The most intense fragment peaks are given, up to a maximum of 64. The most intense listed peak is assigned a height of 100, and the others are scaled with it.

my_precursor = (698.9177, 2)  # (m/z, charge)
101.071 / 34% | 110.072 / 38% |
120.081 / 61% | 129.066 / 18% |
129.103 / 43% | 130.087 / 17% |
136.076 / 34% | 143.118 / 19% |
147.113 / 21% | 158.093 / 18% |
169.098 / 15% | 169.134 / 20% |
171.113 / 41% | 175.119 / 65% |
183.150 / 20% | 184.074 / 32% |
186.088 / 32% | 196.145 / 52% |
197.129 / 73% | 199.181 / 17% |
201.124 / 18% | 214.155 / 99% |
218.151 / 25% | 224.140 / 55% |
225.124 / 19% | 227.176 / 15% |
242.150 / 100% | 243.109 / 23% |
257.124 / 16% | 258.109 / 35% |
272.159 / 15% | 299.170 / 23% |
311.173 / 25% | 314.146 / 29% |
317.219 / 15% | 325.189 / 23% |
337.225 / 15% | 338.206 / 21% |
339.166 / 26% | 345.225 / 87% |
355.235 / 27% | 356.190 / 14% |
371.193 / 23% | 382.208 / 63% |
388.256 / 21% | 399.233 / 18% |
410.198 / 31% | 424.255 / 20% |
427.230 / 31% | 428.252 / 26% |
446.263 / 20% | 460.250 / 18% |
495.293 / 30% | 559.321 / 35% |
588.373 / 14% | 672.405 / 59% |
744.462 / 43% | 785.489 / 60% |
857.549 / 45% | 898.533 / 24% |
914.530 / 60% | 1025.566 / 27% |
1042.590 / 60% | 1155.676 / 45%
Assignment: QLIQEIIVDAVR
Conf.: probable, 90%
Other contenders: none
Formula: C62H109N17O19; Share of listed intensity explained: 49%; Bond coverage: 9 of 11; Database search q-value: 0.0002; Species: Neurospora crassa
Fragment annotation:
242.15: b2+
214.16: a2+
345.23: y3+
175.12: y1+
914.53: y8+
785.49: y7+
1042.59: y9+
672.41: y6+
224.14: b2-H2O+
1155.68: y10+
171.11: internal AV
258.11: internal QE
559.32: y5+
101.07: a1+
1025.57: y9-NH3+
355.24: b3+
371.19: internal IQE
338.21: b3-NH3+
143.12: internal AV-CO
225.12: b2-NH3+
158.09: y1-NH3+
460.25: y4+
199.18: internal LI-CO
227.18: internal LI
337.23: b3-H2O+

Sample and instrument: The sample under study is from Neurospora crassa. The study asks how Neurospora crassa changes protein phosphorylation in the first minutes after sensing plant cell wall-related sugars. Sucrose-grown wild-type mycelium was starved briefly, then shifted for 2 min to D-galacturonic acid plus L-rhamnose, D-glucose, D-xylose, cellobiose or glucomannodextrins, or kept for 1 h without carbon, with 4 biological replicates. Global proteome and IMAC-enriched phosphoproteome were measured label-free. The sample: strain: FGSC 2489; genotype: wild type; medium: Vogel's salts, pre-grown on 2% sucrose; treatment: D-galacturonic acid + L-rhamnose; dose: 1 mM each; time: 2 minute. The proteins had been digested by trypsin. The experiment used Q Exactive as its mass spectrometer.